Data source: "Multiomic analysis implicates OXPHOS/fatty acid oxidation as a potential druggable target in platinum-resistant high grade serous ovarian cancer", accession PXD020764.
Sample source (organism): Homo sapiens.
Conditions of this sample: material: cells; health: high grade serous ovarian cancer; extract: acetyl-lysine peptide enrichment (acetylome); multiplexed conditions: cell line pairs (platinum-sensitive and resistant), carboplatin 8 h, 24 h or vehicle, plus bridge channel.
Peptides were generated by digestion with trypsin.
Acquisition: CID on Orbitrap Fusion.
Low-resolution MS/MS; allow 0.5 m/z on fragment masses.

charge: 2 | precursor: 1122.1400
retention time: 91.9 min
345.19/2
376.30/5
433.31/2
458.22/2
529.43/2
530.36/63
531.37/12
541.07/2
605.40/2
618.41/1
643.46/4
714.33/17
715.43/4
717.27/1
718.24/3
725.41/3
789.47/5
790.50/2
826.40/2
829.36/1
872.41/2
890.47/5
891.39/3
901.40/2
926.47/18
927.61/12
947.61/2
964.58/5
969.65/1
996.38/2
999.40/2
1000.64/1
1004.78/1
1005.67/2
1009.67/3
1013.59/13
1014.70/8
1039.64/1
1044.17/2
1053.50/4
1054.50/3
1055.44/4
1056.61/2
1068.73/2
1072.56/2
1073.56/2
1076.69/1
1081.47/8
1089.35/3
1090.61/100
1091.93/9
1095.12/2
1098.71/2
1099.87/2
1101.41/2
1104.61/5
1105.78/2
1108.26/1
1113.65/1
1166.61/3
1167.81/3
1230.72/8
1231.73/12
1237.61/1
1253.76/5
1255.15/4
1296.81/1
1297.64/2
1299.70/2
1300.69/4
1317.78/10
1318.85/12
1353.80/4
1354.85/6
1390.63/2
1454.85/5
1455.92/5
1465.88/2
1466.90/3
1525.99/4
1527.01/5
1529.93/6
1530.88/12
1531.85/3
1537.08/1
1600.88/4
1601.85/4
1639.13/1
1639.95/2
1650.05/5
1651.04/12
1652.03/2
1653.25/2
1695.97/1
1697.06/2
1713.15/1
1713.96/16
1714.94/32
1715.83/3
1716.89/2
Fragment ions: {"530.36": "y3", "926.47": "y7", "714.33": "y5", "1713.96": "b14", "1013.59": "y8", "531.37": "y3 13C", "927.61": "y7 13C", "1317.78": "b10", "1230.72": "b9", "1014.70": "y8 13C", "1529.93": "b12", "789.47": "b5", "1455.92": "y12 13C", "1454.85": "y12", "376.30": "y1", "890.47": "b6", "1601.85": "b13 13C", "1525.99": "y13", "643.46": "y4", "1600.88": "b13", "715.43": "y5 13C", "1353.80": "y11", "1300.69": "b10-NH3", "891.39": "b6 13C", "605.40": "b3", "947.61": "b7", "1697.06": "b14-NH3", "1299.70": "b10-H2O", "458.22": "b2", "790.50": "b5 13C", "433.31": "y2"}
Matches: {"[TMT6plex]-DIM[Oxidation]LATGK[Acetyl]LSPDAIPGK[TMT6plex]": "99%"}
Modified residues: a TMT 6/10/11-plex tag on the N-terminus, oxidation on M3, acetylation on K8 and a TMT 6/10/11-plex tag on K17 | Chemical formula: C94[13C]8H173N21[15N]2O30S | Explained intensity: 42% | Source protein: Fatty acid synthase (FASN, P49327) | Location: 1575-1591 | Organism: Homo sapiens